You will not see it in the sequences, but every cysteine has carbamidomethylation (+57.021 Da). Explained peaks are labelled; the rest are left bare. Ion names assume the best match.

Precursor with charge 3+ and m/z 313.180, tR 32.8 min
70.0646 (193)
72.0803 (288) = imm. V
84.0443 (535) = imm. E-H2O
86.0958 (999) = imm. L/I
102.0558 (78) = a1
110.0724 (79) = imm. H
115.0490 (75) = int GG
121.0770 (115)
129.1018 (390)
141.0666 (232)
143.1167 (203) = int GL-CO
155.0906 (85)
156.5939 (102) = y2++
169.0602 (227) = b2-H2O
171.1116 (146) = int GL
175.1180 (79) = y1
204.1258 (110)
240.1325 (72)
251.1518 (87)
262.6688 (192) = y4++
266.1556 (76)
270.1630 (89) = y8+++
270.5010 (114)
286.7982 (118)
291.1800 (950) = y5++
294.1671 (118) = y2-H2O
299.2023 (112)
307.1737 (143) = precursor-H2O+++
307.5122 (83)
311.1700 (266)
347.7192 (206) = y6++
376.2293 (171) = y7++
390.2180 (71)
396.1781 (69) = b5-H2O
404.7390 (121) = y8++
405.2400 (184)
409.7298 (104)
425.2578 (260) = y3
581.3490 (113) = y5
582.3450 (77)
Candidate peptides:
- EGGLGVLHR: 99%
Mods: none; Calculated mass: 936.5141 Da; Share of listed intensity explained: 68%; Cleavages seen: 8 of 8; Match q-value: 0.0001; Residues whose order the peaks leave open: none

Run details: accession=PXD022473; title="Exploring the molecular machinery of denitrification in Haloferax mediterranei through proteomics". In terms of species, the sample is from Haloferax mediterranei ATCC 33500. Recorded for this sample: strain: R-4 (ATCC 33500); material: membrane fraction (detergent micelles); genotype: wild type; treatment: anaerobic with 50 mM nitrate (denitrifying); time: 6 days anaerobic incubation; medium: 20% salt water with 0.5% yeast extract; extract: Triton X-100 solubilised membrane proteins; method: reversed-phase peptide LC, positive ESI QTOF, Auto MS/MS. Enzymatic digestion was performed using trypsin. Fragmentation was carried out by CID.